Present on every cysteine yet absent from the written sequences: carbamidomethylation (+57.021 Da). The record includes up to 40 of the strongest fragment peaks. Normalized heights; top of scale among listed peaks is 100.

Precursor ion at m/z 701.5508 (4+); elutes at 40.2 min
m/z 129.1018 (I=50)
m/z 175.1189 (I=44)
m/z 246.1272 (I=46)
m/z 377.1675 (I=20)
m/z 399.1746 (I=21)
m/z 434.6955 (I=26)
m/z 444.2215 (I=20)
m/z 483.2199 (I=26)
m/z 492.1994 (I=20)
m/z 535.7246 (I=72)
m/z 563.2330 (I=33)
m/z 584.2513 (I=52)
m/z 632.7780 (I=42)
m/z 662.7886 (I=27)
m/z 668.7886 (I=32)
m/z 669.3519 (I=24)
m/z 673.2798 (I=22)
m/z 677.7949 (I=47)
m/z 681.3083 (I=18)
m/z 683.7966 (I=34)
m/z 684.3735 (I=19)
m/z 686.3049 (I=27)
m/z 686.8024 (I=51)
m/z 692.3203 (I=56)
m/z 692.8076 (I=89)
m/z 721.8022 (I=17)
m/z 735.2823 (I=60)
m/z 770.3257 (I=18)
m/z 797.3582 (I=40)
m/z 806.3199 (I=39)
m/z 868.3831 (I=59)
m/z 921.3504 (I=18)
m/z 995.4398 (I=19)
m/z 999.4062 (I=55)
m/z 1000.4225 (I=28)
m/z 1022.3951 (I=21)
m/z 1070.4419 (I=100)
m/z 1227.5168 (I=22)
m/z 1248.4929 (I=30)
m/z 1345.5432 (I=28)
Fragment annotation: y3 at 377.1675, y4 at 492.1994, y5 at 563.2330, y7 at 735.2823, y8 at 806.3199, y9 at 921.3504, y10 at 1022.3951, y12 at 1248.4929, y13 at 1345.5432, y13++ at 673.2798, y14++ at 721.8022, y15++ at 770.3257, b9 at 999.4062, b10 at 1070.4419, b10++ at 535.7246, b11++ at 584.2513, b12++ at 632.7780, b13++ at 681.3083
Suggested sequence: SDPTRDPDDAPPPPPPETDAGDADKDD (99%)
Mods: none; Calculated monoisotopic mass: 2802.1740 Da; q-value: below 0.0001; From protein: Outer envelope membrane protein (OM14, Q41041); Residues: 39-65; Species: Pisum sativum; Residues the ladder does not order: S1-D9, P16-E17, G21-D22, K25-D27

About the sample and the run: The sample was obtained from Lathyrus oleraceus. Recorded for this sample: material: chloroplast membrane fraction; extract: sucrose gradient membrane fraction, in-gel tryptic digest. Proteins were subjected to digestion with trypsin. Acquired on Orbitrap Eclipse.